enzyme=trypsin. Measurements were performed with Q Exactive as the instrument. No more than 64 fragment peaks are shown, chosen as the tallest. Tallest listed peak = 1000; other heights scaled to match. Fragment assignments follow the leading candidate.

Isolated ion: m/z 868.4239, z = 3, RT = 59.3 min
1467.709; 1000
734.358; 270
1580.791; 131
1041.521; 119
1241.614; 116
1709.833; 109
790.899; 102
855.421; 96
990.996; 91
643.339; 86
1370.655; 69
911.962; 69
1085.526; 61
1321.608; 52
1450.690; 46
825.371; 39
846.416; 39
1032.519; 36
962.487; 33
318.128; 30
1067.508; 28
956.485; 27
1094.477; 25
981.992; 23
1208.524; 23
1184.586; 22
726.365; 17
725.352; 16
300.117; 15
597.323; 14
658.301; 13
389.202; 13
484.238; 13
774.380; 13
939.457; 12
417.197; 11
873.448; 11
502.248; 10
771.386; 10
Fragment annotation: -
Top hit: no reliable match